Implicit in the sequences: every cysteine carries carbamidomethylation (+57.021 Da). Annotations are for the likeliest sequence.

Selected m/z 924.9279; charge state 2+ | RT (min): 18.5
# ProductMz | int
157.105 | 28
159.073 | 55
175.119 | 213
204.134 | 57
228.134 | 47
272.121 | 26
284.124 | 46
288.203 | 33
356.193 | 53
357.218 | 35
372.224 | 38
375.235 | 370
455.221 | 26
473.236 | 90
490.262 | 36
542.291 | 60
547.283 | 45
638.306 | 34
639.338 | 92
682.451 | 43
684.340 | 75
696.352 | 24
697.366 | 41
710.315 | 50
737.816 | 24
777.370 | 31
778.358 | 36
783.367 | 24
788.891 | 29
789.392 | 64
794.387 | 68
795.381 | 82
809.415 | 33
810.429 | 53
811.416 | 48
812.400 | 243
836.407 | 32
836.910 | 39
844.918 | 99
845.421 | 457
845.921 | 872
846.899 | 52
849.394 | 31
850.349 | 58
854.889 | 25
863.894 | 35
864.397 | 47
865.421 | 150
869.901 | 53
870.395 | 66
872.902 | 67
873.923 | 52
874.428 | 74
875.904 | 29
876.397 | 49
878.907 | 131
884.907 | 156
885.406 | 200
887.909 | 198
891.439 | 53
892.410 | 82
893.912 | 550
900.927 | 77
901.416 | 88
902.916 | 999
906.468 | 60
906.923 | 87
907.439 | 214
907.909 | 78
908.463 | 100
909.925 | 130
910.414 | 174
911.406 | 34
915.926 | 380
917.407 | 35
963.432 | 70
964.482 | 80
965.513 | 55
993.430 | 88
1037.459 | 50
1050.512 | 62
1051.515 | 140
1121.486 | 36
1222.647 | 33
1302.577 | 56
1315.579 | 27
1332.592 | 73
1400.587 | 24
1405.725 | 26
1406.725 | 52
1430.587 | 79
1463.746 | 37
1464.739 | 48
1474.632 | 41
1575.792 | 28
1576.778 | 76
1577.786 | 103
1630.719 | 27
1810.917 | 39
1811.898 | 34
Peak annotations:
175.119	y1
288.203	y2
375.235	y3
490.262	y4
547.283	y5
684.340	y6
812.400	y7
228.134	b2
356.193	b3
1037.459	b9
1302.577	b11
1474.632	b13
737.816	b13++
473.236	y4-NH3
794.387	y7-H2O
795.381	y7-NH3
915.926	precursor-H2O++
Proposed sequence: VQQLQTSVDQHGDSLR + a calcium ion in place of two protons (+37.947 Da) (site open)
Estimated confidence: 90%
Protein match: KRT4 protein (KRT4, A4IFP2) | Residues: 344-359 | Organism: Bos taurus

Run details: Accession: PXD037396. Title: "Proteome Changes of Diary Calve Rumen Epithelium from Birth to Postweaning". The sample comes from Bos taurus. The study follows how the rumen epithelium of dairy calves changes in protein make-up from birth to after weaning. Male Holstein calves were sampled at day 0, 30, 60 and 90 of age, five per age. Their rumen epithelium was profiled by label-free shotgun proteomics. The sample: strain: Holstein; material: rumen epithelium. Proteolytic enzyme: trypsin. MS2 spectra: HCD, acquired on Q Exactive HF.